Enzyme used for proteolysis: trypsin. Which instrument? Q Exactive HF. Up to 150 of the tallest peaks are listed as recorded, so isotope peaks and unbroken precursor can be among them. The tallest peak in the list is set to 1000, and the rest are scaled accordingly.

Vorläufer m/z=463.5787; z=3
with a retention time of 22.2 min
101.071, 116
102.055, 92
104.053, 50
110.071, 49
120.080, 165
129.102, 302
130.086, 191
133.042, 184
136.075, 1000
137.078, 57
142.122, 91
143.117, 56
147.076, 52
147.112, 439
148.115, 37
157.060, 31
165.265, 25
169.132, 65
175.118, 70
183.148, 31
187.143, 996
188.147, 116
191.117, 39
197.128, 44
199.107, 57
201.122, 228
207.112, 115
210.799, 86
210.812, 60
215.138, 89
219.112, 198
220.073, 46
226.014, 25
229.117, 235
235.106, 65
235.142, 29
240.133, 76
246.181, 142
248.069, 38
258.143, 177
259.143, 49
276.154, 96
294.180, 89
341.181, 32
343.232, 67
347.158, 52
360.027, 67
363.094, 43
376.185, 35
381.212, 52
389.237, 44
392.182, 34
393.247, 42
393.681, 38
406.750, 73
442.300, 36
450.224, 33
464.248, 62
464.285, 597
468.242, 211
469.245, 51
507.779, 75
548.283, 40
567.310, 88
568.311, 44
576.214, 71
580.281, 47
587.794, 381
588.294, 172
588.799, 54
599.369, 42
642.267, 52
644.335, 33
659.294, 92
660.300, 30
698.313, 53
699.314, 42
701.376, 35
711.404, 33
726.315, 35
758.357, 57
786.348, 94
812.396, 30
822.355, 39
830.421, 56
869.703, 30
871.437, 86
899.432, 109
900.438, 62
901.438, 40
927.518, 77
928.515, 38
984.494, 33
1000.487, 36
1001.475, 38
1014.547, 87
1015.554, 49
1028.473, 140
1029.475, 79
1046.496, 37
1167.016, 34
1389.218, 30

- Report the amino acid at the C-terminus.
  Residue: lysine (K).

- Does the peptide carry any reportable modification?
  Yes, modified as follows: carbamidomethylation on C3.

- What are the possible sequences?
  TIC[Carbamidomethyl]SDGRPLIEK (confidence 99%)

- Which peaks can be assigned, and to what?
  102.06: immonium E; 129.10: y1-H2O; 130.09: y1-NH3; 133.04: immonium C(cam); 147.11: y1; 148.12: y1 M+1; 187.14: a2; 188.15: a2 M+1; 197.13: b2-H2O; 215.14: b2; 258.14: y2-H2O; 276.15: y2; 363.09: int(C[Carbamidomethyl]SD); 389.24: y3; 406.75: y7++; 507.78: y9++; 548.28: b10-H2O++; 587.79: y10++; 588.29: y10++ M+1; 588.80: y10++ M+2; 599.37: y5; 644.34: y11++; 927.52: y8; 928.52: y8 M+1; 1000.49: b9; 1014.55: y9; 1015.55: y9 M+1

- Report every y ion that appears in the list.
  y1, y2, y3, y5, y7, y8, y9, y10 and y11.

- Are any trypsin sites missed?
  None.